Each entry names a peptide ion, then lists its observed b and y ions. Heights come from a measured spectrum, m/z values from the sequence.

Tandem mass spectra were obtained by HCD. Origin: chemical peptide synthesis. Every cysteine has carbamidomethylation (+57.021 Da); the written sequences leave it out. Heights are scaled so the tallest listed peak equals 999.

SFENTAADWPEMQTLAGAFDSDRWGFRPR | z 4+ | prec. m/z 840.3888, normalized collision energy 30
175.119(406) "y1+"
235.108(589) "b2+"
272.172(164) "y2+"
364.150(228) "b3+"
487.775(279) "y7++"
579.241(160) "b5+"
588.805(347) "y9++"
646.318(116) "y10++"
704.346(160) "y18+++"
779.711(999) "y20+++"
783.882(564) "y13++"
819.400(831) "y14++"
841.738(418) "y21+++"
875.942(349) "y15++"
903.759(136) "y23+++"
926.466(565) "y16++"
990.495(423) "y17++"
1056.016(223) "y18++"
1120.537(275) "y19++"
1169.063(917) "y20++"

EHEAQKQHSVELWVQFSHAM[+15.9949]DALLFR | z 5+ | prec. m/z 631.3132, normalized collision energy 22
175.119(36) "y1+"
218.139(29) "y3++"
274.681(36) "y4++"
322.187(110) "y2+"
435.271(213) "y3+"
472.900(28) "b12+++"
484.575(94) "y12+++"
517.598(165) "y13+++"
534.927(305) "b13+++"
548.355(124) "y4+"
567.950(151) "b14+++"
579.624(102) "y14+++"
588.795(195) "y10++"
610.636(43) "b15+++"
652.305(157) "b11++"
662.329(507) "y11++"
708.847(787) "b12++"
722.366(49) "y18+++"
726.359(999) "y12++"
734.420(43) "y6+"
775.893(495) "y13++"
801.887(858) "b13++"
845.389(140) "b21+++"
851.421(185) "b14++"
915.450(51) "b15++"

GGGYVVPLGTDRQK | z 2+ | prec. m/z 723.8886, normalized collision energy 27
147.113(10) "y1+"
172.072(4) "b3+"
275.171(3) "y2+"
335.135(116) "b4+"
409.230(2) "y7++"
431.272(32) "y3+"
434.203(312) "b5+"
457.756(93) "y8++"
507.291(74) "y9++"
533.272(166) "b6+"
546.299(8) "y4+"
556.825(25) "y10++"
630.325(9) "b7+"
638.356(11) "y11++"
647.347(11) "y5+"
650.836(3) "b13++"
666.867(13) "y12++"
695.378(7) "y13++"
704.369(52) "y6+"
743.409(11) "b8+"
800.430(5) "b9+"
817.453(24) "y7+"
901.478(3) "b10+"
914.505(999) "y8+"
1013.574(160) "y9+"
1016.505(3) "b11+"
1112.642(48) "y10+"
1172.606(4) "b12+"
1300.664(6) "b13+"

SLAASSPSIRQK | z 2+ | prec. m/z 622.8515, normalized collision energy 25
147.113(44) "y1+"
201.123(436) "b2+"
272.160(569) "b3+"
275.171(18) "y2+"
343.198(255) "b4+"
364.724(38) "y6++"
408.240(28) "y7++"
430.230(105) "b5+"
431.272(84) "y3+"
451.756(145) "y8++"
487.275(362) "y9++"
517.262(68) "b6+"
522.793(999) "y10++"
544.357(24) "y4+"
579.336(72) "y11++"
631.389(53) "y5+"
728.441(907) "y6+"
815.473(449) "y7+"
902.505(741) "y8+"
970.532(55) "b10+"
973.543(326) "y9+"
1044.580(382) "y10+"
1098.590(48) "b11+"

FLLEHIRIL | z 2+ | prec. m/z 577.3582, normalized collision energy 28
132.102(428) "y1+"
245.186(560) "y2+"
261.160(723) "b2+"
326.219(183) "y5++"
374.244(156) "b3+"
390.740(107) "y6++"
401.287(263) "y3+"
447.282(813) "y7++"
455.269(318) "b7++"
503.286(103) "b4+"
503.824(448) "y8++"
511.811(223) "b8++"
514.371(292) "y4+"
640.345(111) "b5+"
651.430(674) "y5+"
753.429(100) "b6+"
780.473(621) "y6+"
893.557(999) "y7+"
1006.641(48) "y8+"

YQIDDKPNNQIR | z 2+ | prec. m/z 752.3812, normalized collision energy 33
175.119(137) "y1+"
288.203(26) "y2+"
292.129(835) "b2+"
405.213(65) "b3+"
416.262(31) "y3+"
435.251(58) "y7++"
492.765(53) "y8++"
520.240(31) "b4+"
550.278(242) "y9++"
606.820(215) "y10++"
635.267(30) "b5+"
644.347(37) "y5+"
670.849(85) "y11++"
741.400(999) "y6+"
869.495(351) "y7+"
984.522(218) "y8+"
1099.549(399) "y9+"
1212.633(456) "y10+"

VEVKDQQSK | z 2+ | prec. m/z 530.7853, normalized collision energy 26
147.113(98) "y1+"
229.118(628) "b2+"
234.145(86) "y2+"
328.187(111) "b3+"
367.196(38) "y6++"
416.730(999) "y7++"
481.251(263) "y8++"
490.262(156) "y4+"
571.309(134) "b5+"
605.289(340) "y5+"
699.367(27) "b6+"
733.384(371) "y6+"
832.452(598) "y7+"
914.458(38) "b8+"
961.495(30) "y8+"

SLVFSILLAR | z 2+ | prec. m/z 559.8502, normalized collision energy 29
175.119(76) "y1+"
201.123(676) "b2+"
246.156(67) "y2+"
300.192(228) "b3+"
359.240(108) "y3+"
447.260(23) "b4+"
459.792(29) "y8++"
472.324(158) "y4+"
585.408(149) "y5+"
647.376(29) "b6+"
672.440(546) "y6+"
760.460(24) "b7+"
819.509(999) "y7+"
918.577(446) "y8+"

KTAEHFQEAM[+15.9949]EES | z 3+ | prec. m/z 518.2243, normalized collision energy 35
106.050(697) "y1+"
230.150(33) "b2+"
235.092(27) "y2+"
284.148(18) "b5++"
421.711(106) "b7++"
430.230(59) "b4+"
486.233(405) "b8++"
521.751(999) "b9++"
567.289(179) "b5+"
595.269(787) "b10++"
659.790(374) "b11++"
714.357(84) "b6+"
724.312(56) "b12++"
842.416(72) "b7+"
971.458(56) "b8+"
1042.495(107) "b9+"

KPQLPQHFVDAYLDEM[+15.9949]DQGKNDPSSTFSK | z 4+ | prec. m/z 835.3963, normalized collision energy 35
147.113(333) "y1+"
226.155(271) "b2+"
234.145(515) "y2+"
277.161(87) "b7+++"
354.214(157) "b3+"
381.213(322) "y3+"
415.238(469) "b7++"
467.298(204) "b4+"
482.261(220) "y4+"
488.772(311) "b8++"
538.306(115) "b9++"
595.819(220) "b10++"
631.338(263) "b11++"
656.325(122) "y6+"
692.409(736) "b6+"
712.870(144) "b12++"
753.378(999) "y7+"
829.468(209) "b7+"
868.405(223) "y8+"
982.448(169) "y9+"
1167.564(103) "y11+"
1295.623(118) "y12+"